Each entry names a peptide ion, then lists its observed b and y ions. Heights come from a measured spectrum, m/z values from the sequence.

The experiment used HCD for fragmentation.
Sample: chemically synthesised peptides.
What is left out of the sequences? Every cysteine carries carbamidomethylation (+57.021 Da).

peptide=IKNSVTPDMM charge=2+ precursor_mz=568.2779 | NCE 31
m/z: 150.058; intensity: 979; label: y1+
m/z: 242.186; intensity: 130; label: b2+
m/z: 281.099; intensity: 460; label: y2+
m/z: 356.229; intensity: 60; label: b3+
m/z: 396.126; intensity: 70; label: y3+
m/z: 428.232; intensity: 120; label: b8++
m/z: 443.261; intensity: 60; label: b4+
m/z: 493.179; intensity: 999; label: y4+
m/z: 542.330; intensity: 270; label: b5+
m/z: 594.226; intensity: 599; label: y5+
m/z: 643.377; intensity: 509; label: b6+
m/z: 855.457; intensity: 739; label: b8+
m/z: 986.498; intensity: 260; label: b9+
m/z: 1022.465; intensity: 150; label: y9+

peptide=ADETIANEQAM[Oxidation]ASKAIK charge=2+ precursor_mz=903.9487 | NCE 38
m/z: 147.113; intensity: 298; label: y1+
m/z: 187.071; intensity: 999; label: b2+
m/z: 260.197; intensity: 143; label: y2+
m/z: 316.114; intensity: 454; label: b3+
m/z: 331.234; intensity: 234; label: y3+
m/z: 417.162; intensity: 726; label: b4+
m/z: 459.329; intensity: 221; label: y4+
m/z: 530.246; intensity: 91; label: b5+
m/z: 546.361; intensity: 298; label: y5+
m/z: 601.283; intensity: 39; label: b6+
m/z: 617.398; intensity: 285; label: y6+
m/z: 639.330; intensity: 39; label: y12++
m/z: 764.433; intensity: 104; label: y7+
m/z: 835.471; intensity: 169; label: y8+
m/z: 844.368; intensity: 39; label: b8+
m/z: 963.529; intensity: 91; label: y9+
m/z: 1043.464; intensity: 26; label: b10+
m/z: 1092.572; intensity: 91; label: y10+
m/z: 1206.615; intensity: 143; label: y11+
m/z: 1277.652; intensity: 182; label: y12+
m/z: 1390.736; intensity: 26; label: y13+

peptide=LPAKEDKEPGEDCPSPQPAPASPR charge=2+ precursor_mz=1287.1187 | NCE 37
m/z: 175.119; intensity: 70; label: y1+
m/z: 211.144; intensity: 90; label: b2+
m/z: 272.172; intensity: 80; label: y2+
m/z: 282.181; intensity: 110; label: b3+
m/z: 359.204; intensity: 60; label: y3+
m/z: 410.276; intensity: 170; label: b4+
m/z: 527.294; intensity: 420; label: y5+
m/z: 539.319; intensity: 160; label: b5+
m/z: 654.346; intensity: 200; label: b6+
m/z: 695.383; intensity: 360; label: y7+
m/z: 782.441; intensity: 160; label: b7+
m/z: 823.442; intensity: 70; label: y8+
m/z: 911.483; intensity: 300; label: b8+
m/z: 920.495; intensity: 280; label: y9+
m/z: 1007.527; intensity: 80; label: y10+
m/z: 1104.580; intensity: 260; label: y11+
m/z: 1230.577; intensity: 70; label: y23++
m/z: 1264.610; intensity: 619; label: y12+
m/z: 1379.637; intensity: 110; label: y13+
m/z: 1565.701; intensity: 90; label: y15+
m/z: 1662.754; intensity: 999; label: y16+
m/z: 1791.797; intensity: 140; label: y17+
m/z: 1919.892; intensity: 70; label: y18+

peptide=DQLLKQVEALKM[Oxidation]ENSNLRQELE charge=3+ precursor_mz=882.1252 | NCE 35
m/z: 148.060; intensity: 90; label: y1+
m/z: 244.093; intensity: 999; label: b2+
m/z: 261.145; intensity: 50; label: y2+
m/z: 357.177; intensity: 559; label: b3+
m/z: 413.245; intensity: 30; label: b7++
m/z: 470.261; intensity: 100; label: b4+
m/z: 477.766; intensity: 20; label: b8++
m/z: 513.285; intensity: 10; label: b9++
m/z: 598.356; intensity: 40; label: b5+
m/z: 674.347; intensity: 80; label: y5+
m/z: 707.392; intensity: 20; label: b12++
m/z: 726.414; intensity: 100; label: b6+
m/z: 753.865; intensity: 40; label: y12++
m/z: 787.431; intensity: 50; label: y6+
m/z: 825.483; intensity: 50; label: b7+
m/z: 845.925; intensity: 20; label: y14++
m/z: 901.474; intensity: 90; label: y7+
m/z: 954.525; intensity: 40; label: b8+
m/z: 988.506; intensity: 130; label: y8+
m/z: 1024.010; intensity: 30; label: y17++
m/z: 1025.563; intensity: 70; label: b9+
m/z: 1088.057; intensity: 50; label: y18++
m/z: 1102.549; intensity: 130; label: y9+
m/z: 1138.647; intensity: 50; label: b10+
m/z: 1231.591; intensity: 130; label: y10+
m/z: 1378.627; intensity: 50; label: y11+

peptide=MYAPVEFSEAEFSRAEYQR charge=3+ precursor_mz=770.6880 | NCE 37
m/z: 175.119; intensity: 579; label: y1+
m/z: 295.111; intensity: 599; label: b2+
m/z: 303.178; intensity: 60; label: y2+
m/z: 366.148; intensity: 200; label: b3+
m/z: 466.241; intensity: 260; label: y3+
m/z: 528.765; intensity: 210; label: y8++
m/z: 593.286; intensity: 70; label: y9++
m/z: 595.283; intensity: 60; label: y4+
m/z: 628.805; intensity: 370; label: y10++
m/z: 666.321; intensity: 160; label: y5+
m/z: 693.326; intensity: 160; label: y11++
m/z: 736.842; intensity: 380; label: y12++
m/z: 810.376; intensity: 699; label: y13++
m/z: 874.897; intensity: 999; label: y14++
m/z: 924.432; intensity: 679; label: y15++
m/z: 972.958; intensity: 909; label: y16++
m/z: 1008.477; intensity: 410; label: y17++
m/z: 1090.008; intensity: 110; label: y18++

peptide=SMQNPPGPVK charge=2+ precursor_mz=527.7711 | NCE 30
m/z: 147.113; intensity: 90; label: y1+
m/z: 219.080; intensity: 170; label: b2+
m/z: 297.684; intensity: 90; label: y6++
m/z: 343.234; intensity: 40; label: y3+
m/z: 347.138; intensity: 100; label: b3+
m/z: 400.255; intensity: 60; label: y4+
m/z: 418.735; intensity: 60; label: y8++
m/z: 461.181; intensity: 70; label: b4+
m/z: 497.308; intensity: 190; label: y5+
m/z: 594.361; intensity: 999; label: y6+
m/z: 708.404; intensity: 400; label: y7+
m/z: 836.462; intensity: 230; label: y8+

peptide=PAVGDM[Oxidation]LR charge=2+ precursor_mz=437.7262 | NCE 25
m/z: 169.097; intensity: 789; label: b2+
m/z: 175.119; intensity: 30; label: y1+
m/z: 268.166; intensity: 180; label: b3+
m/z: 325.187; intensity: 20; label: b4+
m/z: 353.681; intensity: 50; label: y6++
m/z: 389.200; intensity: 10; label: y7++
m/z: 435.238; intensity: 90; label: y3+
m/z: 440.214; intensity: 40; label: b5+
m/z: 550.265; intensity: 60; label: y4+
m/z: 607.287; intensity: 699; label: y5+
m/z: 706.355; intensity: 999; label: y6+
m/z: 777.392; intensity: 589; label: y7+

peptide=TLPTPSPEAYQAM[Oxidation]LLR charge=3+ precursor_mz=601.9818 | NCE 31
m/z: 175.119; intensity: 233; label: y1+
m/z: 215.139; intensity: 999; label: b2+
m/z: 288.203; intensity: 155; label: y2+
m/z: 310.183; intensity: 55; label: y5++
m/z: 374.213; intensity: 55; label: y6++
m/z: 401.287; intensity: 144; label: y3+
m/z: 455.744; intensity: 89; label: y7++
m/z: 548.323; intensity: 233; label: y4+
m/z: 604.311; intensity: 155; label: y10++
m/z: 619.360; intensity: 577; label: y5+
m/z: 647.827; intensity: 55; label: y11++
m/z: 696.353; intensity: 133; label: y12++
m/z: 747.418; intensity: 644; label: y6+
m/z: 795.403; intensity: 122; label: y14++
m/z: 910.482; intensity: 300; label: y7+
m/z: 981.519; intensity: 222; label: y8+
m/z: 1110.561; intensity: 144; label: y9+
m/z: 1391.699; intensity: 89; label: y12+

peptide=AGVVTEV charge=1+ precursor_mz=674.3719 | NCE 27
m/z: 228.134; intensity: 569; label: b3+
m/z: 327.203; intensity: 559; label: b4+
m/z: 348.177; intensity: 759; label: y3+
m/z: 428.250; intensity: 599; label: b5+
m/z: 447.245; intensity: 310; label: y4+
m/z: 557.293; intensity: 999; label: b6+

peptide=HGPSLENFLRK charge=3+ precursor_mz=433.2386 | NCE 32
m/z: 147.113; intensity: 240; label: y1+
m/z: 195.088; intensity: 539; label: b2+
m/z: 208.653; intensity: 20; label: y3++
m/z: 282.187; intensity: 170; label: y4++
m/z: 303.214; intensity: 160; label: y2+
m/z: 339.208; intensity: 130; label: y5++
m/z: 368.175; intensity: 10; label: b7++
m/z: 379.172; intensity: 999; label: b4+
m/z: 403.730; intensity: 40; label: y6++
m/z: 416.298; intensity: 609; label: y3+
m/z: 460.272; intensity: 50; label: y7++
m/z: 492.257; intensity: 959; label: b5+
m/z: 503.788; intensity: 30; label: y8++
m/z: 552.314; intensity: 120; label: y9++
m/z: 563.366; intensity: 639; label: y4+
m/z: 576.301; intensity: 30; label: b10++
m/z: 580.825; intensity: 150; label: y10++
m/z: 621.299; intensity: 430; label: b6+
m/z: 677.409; intensity: 909; label: y5+
m/z: 735.342; intensity: 120; label: b7+
m/z: 806.452; intensity: 360; label: y6+
m/z: 882.410; intensity: 20; label: b8+
m/z: 919.536; intensity: 80; label: y7+
m/z: 1006.568; intensity: 110; label: y8+

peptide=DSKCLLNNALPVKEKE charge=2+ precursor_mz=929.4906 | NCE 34
m/z: 148.060; intensity: 56; label: y1+
m/z: 276.155; intensity: 422; label: y2+
m/z: 331.161; intensity: 84; label: b3+
m/z: 405.198; intensity: 197; label: y3+
m/z: 491.192; intensity: 366; label: b4+
m/z: 533.293; intensity: 394; label: y4+
m/z: 604.276; intensity: 211; label: b5+
m/z: 717.360; intensity: 141; label: b6+
m/z: 729.414; intensity: 999; label: y6+
m/z: 842.498; intensity: 155; label: y7+
m/z: 855.964; intensity: 42; label: b15++
m/z: 871.977; intensity: 225; label: y15++
m/z: 913.535; intensity: 84; label: y8+
m/z: 1016.483; intensity: 84; label: b9+
m/z: 1027.578; intensity: 70; label: y9+
m/z: 1129.567; intensity: 127; label: b10+
m/z: 1141.621; intensity: 183; label: y10+
m/z: 1254.705; intensity: 127; label: y11+
m/z: 1367.789; intensity: 70; label: y12+

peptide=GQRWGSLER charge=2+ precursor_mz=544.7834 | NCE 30
m/z: 175.119; intensity: 999; label: y1+
m/z: 186.087; intensity: 290; label: b2+
m/z: 304.162; intensity: 40; label: y2+
m/z: 342.188; intensity: 290; label: b3+
m/z: 417.246; intensity: 30; label: y3+
m/z: 452.243; intensity: 120; label: y7++
m/z: 504.278; intensity: 40; label: y4+
m/z: 516.273; intensity: 40; label: y8++
m/z: 528.268; intensity: 200; label: b4+
m/z: 561.299; intensity: 480; label: y5+
m/z: 585.289; intensity: 50; label: b5+
m/z: 672.321; intensity: 130; label: b6+
m/z: 747.378; intensity: 689; label: y6+
m/z: 785.405; intensity: 230; label: b7+
m/z: 914.448; intensity: 789; label: b8+

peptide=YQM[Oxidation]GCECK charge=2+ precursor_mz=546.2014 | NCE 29
m/z: 147.113; intensity: 90; label: y1+
m/z: 292.129; intensity: 509; label: b2+
m/z: 307.143; intensity: 240; label: y2+
m/z: 400.640; intensity: 30; label: y6++
m/z: 436.186; intensity: 60; label: y3+
m/z: 439.165; intensity: 70; label: b3+
m/z: 464.670; intensity: 260; label: y7++
m/z: 596.217; intensity: 60; label: y4+
m/z: 653.238; intensity: 500; label: y5+
m/z: 800.274; intensity: 999; label: y6+
m/z: 928.332; intensity: 90; label: y7+
m/z: 945.290; intensity: 20; label: b7+